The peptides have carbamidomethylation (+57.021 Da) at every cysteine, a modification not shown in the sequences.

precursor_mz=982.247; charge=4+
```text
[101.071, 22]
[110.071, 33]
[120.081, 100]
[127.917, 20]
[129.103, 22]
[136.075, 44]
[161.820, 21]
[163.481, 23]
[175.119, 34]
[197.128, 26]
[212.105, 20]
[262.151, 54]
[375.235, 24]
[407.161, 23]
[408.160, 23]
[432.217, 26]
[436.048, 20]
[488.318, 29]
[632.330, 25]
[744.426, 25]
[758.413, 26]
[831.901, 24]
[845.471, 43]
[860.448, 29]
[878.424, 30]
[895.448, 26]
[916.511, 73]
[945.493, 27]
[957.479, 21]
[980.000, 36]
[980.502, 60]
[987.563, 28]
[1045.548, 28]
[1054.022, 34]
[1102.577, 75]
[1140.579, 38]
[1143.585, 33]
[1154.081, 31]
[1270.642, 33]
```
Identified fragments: 175.12 = y1 +R | 262.15 = y2 +S | 375.24 = y3 +L | 488.32 = y4 +L | 744.43 = y6 +QQ | 845.47 = y7 +T | 916.51 = y8 +A | 987.56 = y9 +A | 1102.58 = y10 +D | 957.48 = b9 | 980.00 = b18++ | 101.07 = immonium Q | 120.08 = immonium F | 136.08 = immonium Y | 980.50 = b18++ M+1
Peptide: (-17.03)-QVAGTM(+15.99)KLELAQYREVAAFAQFGSDLDAATQQLLSR
Confidence: 90%
Other possibilities: none in contention
Bond coverage: 11 of 35
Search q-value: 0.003
Neutral mass: 3924.959 Da
Residues whose order the peaks leave open: Q1-E9, L10-A18, F19-L26

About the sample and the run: Species listed for the study: Mus musculus and Rattus norvegicus. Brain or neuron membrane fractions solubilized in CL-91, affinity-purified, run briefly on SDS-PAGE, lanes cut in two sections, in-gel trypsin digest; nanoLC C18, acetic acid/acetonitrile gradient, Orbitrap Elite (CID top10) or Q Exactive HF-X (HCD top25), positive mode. Peptides were produced with trypsin as the protease.